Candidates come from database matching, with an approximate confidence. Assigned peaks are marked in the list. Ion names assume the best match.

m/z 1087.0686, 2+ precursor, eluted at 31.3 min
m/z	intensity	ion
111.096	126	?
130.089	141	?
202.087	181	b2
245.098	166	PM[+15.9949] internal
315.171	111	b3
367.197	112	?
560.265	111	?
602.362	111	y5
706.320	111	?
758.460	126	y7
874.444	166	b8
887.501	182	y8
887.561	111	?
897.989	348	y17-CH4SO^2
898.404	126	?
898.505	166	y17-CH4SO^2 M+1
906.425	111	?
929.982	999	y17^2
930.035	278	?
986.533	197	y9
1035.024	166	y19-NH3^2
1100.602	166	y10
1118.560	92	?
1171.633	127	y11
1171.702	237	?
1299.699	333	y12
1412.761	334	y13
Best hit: SNIPM[+15.9949]TTLQANVEGVTNVLR 0.99
Mass error: +0.8 ppm
Share of listed intensity explained: 71%
Bond coverage: 10 of 19
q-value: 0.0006
Protein match: V-SNARE coiled-coil homology domain-containing protein (T265_03029, A0A074ZTV1)
Residues whose order the peaks leave open: S1-N2, P4-T7, G14-V15, T16-R20

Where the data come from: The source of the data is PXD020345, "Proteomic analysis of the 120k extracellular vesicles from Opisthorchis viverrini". The sample comes from Opisthorchis viverrini. Vesicles from adult fluke culture medium purified by ultracentrifugation and an iodixanol gradient; trypsin shaving, sonication cargo release, Triton/SDS membrane solubilisation; in-gel digestion (5 slices); Eksigent nanoLC C18, TripleTOF 6600, positive mode, information-dependent acquisition. Recorded for this sample: material: 120k extracellular vesicles from adult worm excretory/secretory products; medium: RPMI 1640 with 1% glucose; extract: intravesicular cargo proteins (sonication release); fraction: gel slice 4. The proteins were cleaved with trypsin. Data were collected on TripleTOF 6600.